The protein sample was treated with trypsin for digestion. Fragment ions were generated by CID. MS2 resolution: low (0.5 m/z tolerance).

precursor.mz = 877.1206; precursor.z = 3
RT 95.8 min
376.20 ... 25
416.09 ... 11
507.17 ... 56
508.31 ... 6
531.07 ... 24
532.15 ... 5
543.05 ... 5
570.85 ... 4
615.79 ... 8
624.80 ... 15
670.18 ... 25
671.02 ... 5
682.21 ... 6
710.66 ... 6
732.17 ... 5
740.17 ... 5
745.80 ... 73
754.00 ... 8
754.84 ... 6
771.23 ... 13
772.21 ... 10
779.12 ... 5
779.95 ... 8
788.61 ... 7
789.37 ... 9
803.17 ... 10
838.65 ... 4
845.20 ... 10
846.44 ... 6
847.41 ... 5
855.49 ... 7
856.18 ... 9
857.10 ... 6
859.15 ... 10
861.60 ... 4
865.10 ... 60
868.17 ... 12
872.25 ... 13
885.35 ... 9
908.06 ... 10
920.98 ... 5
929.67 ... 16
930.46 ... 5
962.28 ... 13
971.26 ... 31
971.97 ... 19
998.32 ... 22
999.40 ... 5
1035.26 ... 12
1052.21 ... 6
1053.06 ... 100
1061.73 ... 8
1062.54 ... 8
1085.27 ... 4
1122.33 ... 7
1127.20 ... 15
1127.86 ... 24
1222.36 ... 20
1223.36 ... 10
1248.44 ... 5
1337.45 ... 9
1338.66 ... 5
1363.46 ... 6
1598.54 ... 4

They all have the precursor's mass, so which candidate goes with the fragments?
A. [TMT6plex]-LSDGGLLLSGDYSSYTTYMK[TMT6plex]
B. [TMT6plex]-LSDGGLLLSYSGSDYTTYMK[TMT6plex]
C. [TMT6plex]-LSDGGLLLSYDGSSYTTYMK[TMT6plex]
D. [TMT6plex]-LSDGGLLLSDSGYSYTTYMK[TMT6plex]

C
Count the b and y ions that match: 12 for A, 12 for B, 14 for C and 12 for D.

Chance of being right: 99%
Ion assignments:
ion	m/z
b18-H2O²⁺	1053.06
b13-H2O²⁺ or b13-NH3²⁺	745.80
y2	507.17
b17-H2O²⁺	971.26
y1	376.20
y3	670.18
b19²⁺	1127.86
b8	998.32
b16²⁺ or y14²⁺	929.67
b10²⁺	624.80
y4	771.23
y5	872.25
y6	1035.26
b7	885.35
b18²⁺	1061.73
b10-H2O²⁺	615.79
y7	1122.33
b12²⁺	710.66
y2 13C	508.31
b8 13C	999.40
y3 13C	671.02